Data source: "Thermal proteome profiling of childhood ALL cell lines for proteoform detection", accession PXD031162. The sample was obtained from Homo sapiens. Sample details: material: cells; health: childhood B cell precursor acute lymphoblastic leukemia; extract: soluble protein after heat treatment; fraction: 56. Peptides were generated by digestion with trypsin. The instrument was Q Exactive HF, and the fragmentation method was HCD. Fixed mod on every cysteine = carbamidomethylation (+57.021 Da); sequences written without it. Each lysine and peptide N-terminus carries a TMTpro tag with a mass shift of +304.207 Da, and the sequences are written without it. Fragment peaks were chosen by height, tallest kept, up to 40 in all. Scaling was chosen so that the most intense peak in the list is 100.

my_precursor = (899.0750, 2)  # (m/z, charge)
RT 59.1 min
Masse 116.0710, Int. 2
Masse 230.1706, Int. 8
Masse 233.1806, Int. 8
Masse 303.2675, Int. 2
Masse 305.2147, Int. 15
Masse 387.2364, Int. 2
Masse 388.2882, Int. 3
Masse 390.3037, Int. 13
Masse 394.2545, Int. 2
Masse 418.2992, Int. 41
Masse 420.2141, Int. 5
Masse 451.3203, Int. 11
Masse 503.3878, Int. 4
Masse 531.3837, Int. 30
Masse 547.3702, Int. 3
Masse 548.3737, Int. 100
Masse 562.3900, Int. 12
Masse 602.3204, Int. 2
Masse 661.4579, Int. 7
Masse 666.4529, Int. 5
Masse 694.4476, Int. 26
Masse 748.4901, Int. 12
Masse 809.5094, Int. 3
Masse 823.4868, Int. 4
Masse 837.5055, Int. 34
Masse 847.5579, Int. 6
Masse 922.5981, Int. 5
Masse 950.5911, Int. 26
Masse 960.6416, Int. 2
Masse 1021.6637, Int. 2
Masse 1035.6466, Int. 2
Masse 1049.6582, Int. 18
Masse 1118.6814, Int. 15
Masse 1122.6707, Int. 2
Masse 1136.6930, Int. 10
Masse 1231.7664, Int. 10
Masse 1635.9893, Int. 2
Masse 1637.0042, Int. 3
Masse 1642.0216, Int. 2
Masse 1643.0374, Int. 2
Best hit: LLYE(+14.02)LVSIPK
Match confidence: very likely
Modified residues: methylation on E4 | Theoretical neutral mass: 1796.1309 Da | Error: +2.6 ppm | Bonds covered: 9 of 9 | From protein: Proteasome activator complex subunit 4 (PSME4, Q14997) | Residues: 101-110 | Precursor neutral mass: 1796.135 Da | Order taken from the database: none
Peaks accounted for: 548.3737: y_2, 418.2992: b_1, 837.5055: b_4, 531.3837: b_2, 950.5911: b_5, 694.4476: b_3, 1049.6582: b_6, 1118.6814: b_7-H2O, 305.2147: whole tag, 390.3037: a_1, 748.4901: y_4, 451.3203: y_1, 1136.6930: b_7, 1231.7664: b_8-H2O, 661.4579: y_3, 847.5579: y_5, 922.5981: a_5, 420.2141: internal LYE(+14.02), 666.4529: a_3, 503.3878: a_2, 809.5094: a_4, 960.6416: y_6, 1021.6637: a_6